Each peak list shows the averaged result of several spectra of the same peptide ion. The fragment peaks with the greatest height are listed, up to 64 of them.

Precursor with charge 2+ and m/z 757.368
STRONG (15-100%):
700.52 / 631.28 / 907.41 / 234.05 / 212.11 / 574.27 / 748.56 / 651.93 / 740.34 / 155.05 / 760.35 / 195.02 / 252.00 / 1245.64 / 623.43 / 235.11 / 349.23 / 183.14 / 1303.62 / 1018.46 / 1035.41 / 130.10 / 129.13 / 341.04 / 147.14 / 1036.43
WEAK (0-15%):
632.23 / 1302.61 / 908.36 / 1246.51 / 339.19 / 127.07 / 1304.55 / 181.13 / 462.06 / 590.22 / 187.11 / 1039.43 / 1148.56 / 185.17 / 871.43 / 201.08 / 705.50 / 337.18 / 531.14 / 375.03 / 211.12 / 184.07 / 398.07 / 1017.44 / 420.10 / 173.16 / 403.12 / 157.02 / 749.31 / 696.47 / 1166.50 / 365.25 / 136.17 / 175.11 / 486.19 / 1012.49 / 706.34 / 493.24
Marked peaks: {"147.14": "y1 +K", "234.05": "y2 +S", "420.10": "y4 +AD", "574.27": "y6 +PG", "631.28": "y7 +G", "760.35": "y8 +E", "907.41": "y9 +F", "1035.41": "y10 +Q", "1148.56": "y11 +L", "1245.64": "y12 +P", "623.43": "y12^2", "1302.61": "y13 +G", "651.93": "y13^2", "700.52": "y14^2 +P", "212.11": "b2 +NP", "129.13": "y1-H2O", "130.10": "y1-NH3", "1017.44": "y10-H2O", "1018.46": "y10-NH3", "195.02": "b2-NH3", "252.00": "b3-NH3", "590.22": "b6-NH3", "349.23": "y3 or b4-NH3", "748.56": "precursor-H2O^2", "632.23": "y7 isotope", "908.36": "y9 isotope", "1246.51": "y12 isotope"}
Candidate: NPGPLQFEGPGADSK
Assignment confidence: very high
Molecular formula: C66H100N18O23 | Matched intensity: 60% | Bonds covered: 12 of 14 | Order taken from the database: P10-G11, A12-D13

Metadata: Sampled organism(s): Zea mays. Fragmentation | HCD. Fragments were measured at unit resolution, so match them within 0.5 m/z.